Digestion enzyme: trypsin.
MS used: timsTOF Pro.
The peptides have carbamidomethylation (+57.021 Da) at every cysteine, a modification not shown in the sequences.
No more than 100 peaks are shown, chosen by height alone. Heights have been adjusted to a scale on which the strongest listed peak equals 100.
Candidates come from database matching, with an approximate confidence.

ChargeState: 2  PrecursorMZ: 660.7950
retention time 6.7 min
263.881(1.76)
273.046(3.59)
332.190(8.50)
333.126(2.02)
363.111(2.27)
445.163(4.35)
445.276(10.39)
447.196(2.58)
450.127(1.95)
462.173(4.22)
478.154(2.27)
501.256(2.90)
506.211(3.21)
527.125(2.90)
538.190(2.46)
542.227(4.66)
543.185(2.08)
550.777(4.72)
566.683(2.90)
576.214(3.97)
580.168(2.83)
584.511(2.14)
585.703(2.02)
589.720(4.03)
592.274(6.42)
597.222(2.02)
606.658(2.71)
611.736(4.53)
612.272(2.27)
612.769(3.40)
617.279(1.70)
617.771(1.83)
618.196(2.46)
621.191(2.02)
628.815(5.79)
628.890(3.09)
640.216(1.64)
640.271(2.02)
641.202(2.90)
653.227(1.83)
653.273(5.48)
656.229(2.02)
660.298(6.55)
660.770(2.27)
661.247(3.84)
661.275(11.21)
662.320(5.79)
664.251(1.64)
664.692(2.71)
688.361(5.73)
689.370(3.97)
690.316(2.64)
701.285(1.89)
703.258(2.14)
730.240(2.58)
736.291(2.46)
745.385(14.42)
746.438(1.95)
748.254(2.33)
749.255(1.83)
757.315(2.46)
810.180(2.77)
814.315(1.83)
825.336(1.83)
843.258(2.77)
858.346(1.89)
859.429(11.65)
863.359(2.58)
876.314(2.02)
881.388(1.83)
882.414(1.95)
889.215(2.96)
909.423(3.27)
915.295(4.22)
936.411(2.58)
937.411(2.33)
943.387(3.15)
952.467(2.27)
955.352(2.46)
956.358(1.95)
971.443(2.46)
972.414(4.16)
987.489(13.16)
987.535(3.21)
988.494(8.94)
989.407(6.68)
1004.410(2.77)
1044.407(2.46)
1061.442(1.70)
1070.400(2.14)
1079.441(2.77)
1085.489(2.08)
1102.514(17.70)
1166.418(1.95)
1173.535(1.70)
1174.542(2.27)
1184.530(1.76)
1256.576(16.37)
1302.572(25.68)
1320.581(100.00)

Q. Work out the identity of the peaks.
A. y3 = 332.190; y4 = 445.276; y6 = 688.361; y7 = 745.385; y8 = 859.429; y9 = 987.489; y10 = 1102.514; y11 = 1173.535; b4 = 462.173; b5 = 576.214; b7 = 748.254; b8 = 876.314; b9 = 989.407; y10-NH3 = 1085.489; b7-H2O = 730.240; precursor = 1320.581; y6 M+1 = 689.370; b7 M+1 = 749.255; y9 M+1 = 988.494; y11 M+1 = 1174.542

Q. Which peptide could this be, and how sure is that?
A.
1) M[Oxidation]ADQNGDQIANK	near certain

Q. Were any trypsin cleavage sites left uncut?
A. No missed sites.

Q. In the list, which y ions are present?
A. y3, y4, y6, y7, y8, y9, y10 and y11.

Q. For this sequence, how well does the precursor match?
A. Calculated m/z 660.7961 implies an error of -1.6 ppm.